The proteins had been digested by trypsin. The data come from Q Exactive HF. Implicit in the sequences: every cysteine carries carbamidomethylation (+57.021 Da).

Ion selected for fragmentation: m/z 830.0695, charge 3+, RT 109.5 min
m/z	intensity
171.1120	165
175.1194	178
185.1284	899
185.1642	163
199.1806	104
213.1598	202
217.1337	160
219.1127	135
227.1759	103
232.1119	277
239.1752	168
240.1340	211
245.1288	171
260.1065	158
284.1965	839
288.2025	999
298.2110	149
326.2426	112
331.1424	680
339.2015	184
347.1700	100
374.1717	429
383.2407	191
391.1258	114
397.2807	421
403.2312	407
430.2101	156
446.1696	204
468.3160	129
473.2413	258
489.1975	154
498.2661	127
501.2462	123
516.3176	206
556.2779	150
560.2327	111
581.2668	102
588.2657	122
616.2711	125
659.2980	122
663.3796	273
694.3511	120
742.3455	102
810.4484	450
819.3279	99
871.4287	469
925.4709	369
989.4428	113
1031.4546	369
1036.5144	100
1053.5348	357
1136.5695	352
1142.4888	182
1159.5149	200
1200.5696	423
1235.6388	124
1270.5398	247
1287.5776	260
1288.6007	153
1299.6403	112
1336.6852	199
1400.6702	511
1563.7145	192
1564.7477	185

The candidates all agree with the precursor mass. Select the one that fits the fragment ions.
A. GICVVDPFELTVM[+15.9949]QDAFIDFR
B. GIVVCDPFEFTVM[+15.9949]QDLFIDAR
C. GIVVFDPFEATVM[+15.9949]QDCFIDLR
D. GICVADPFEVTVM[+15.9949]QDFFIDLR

Choice D, GICVADPFEVTVM[+15.9949]QDFFIDLR.

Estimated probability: 99%
Ion assignments: y(1) (175.1194), y(2) (288.2025), y(3) (403.2312), y(4) (516.3176), y(5) (663.3796), y(6) (810.4484), y(7) (925.4709), y(8) (1053.5348), y(9) (1200.5696), y(10) (1299.6403), y(11) (1400.6702), b(2) (171.1120), b(3) (331.1424), b(4) (430.2101), b(5) (501.2462), b(6) (616.2711), b(9) (989.4428), b(12) (1288.6007), b(14) (1563.7145), y(8)-NH3 (1036.5144), y(9)-CH4SO (1136.5695), y(10)-CH4SO (1235.6388), y(11)-CH4SO (1336.6852), internal-PFE (374.1717), internal-M[+15.9949]QD (391.1258), internal-CVAD (446.1696), internal-PFEV (473.2413), internal-DPFE (489.1975)